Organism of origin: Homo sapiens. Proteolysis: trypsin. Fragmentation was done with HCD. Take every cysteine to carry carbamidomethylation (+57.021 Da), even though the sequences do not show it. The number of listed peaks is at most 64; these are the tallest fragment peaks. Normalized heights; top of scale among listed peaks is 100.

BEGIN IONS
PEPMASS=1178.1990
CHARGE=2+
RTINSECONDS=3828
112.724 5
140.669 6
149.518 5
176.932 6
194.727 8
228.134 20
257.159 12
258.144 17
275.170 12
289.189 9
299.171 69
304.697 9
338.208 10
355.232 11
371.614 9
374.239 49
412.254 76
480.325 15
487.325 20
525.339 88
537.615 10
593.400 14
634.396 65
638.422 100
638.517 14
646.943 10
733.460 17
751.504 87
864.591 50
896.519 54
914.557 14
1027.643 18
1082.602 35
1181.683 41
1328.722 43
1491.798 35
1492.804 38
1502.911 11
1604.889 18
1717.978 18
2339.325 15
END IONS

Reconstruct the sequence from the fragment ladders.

The 2+ precursor at m/z 1178.1990 corresponds to a neutral mass of 2354.383 Da.

y series read C-terminus first; origin at water plus a proton (19.018):
y2 275.170: +256.152 = a mass that would fit K + Q
y3 374.239: +99.069 = V
y4 487.325: +113.086 = L/I
y5 634.396: +147.071 = F
y6 733.460: +99.064 = V
y7 896.519: +163.059 = Y
y8 1082.602: +186.083 = W
y9 1181.683: +99.081 = V
y11 1491.798: +310.115 = a mass that would fit F + Y, or M(+15.99) + Y
y12 1604.889: +113.091 = L/I
y13 1717.978: +113.089 = L/I
Last y -> MH+ (whole peptide): 637.41 = a gap, left open

Stepping through the b ions from the N-terminus, beginning from a proton (1.007):
b? 299.171: +298.164 = a gap, left open
b? 412.254: +113.083 = L/I
b? 525.339: +113.085 = L/I
b? 638.422: +113.083 = L/I
b? 751.504: +113.082 = L/I
b? 864.591: +113.087 = L/I
b? 1027.643: +163.052 = Y

The complement of y 1181.683 lies 147.07 from b 1027.643: F

Together the steps give (298.164 Da)LLLLLYFVWYVFLV(256.152 Da), with each open stretch written as its mass. Leu and Ile weigh the same, so both are written L.

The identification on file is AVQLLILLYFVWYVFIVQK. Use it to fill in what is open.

The gap of 298.164 is AVQ, calculated 298.164.
The gap of 256.152 is QK, calculated 256.154.
Peptide mass: 2354.381 Da (calculated).

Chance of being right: 0.99
Labelled peaks:
275.17 → y2
374.24 → y3
487.33 → y4
634.40 → y5
733.46 → y6
896.52 → y7
1082.60 → y8
1181.68 → y9
1328.72 → y10
1491.80 → y11
1604.89 → y12
1717.98 → y13
299.17 → b3
412.25 → b4
525.34 → b5
638.42 → b6
751.50 → b7
864.59 → b8
1027.64 → b9
257.16 → y2-H2O
258.14 → y2-NH3
228.13 → internal VQ
355.23 → internal QLL
1492.80 → y11 13C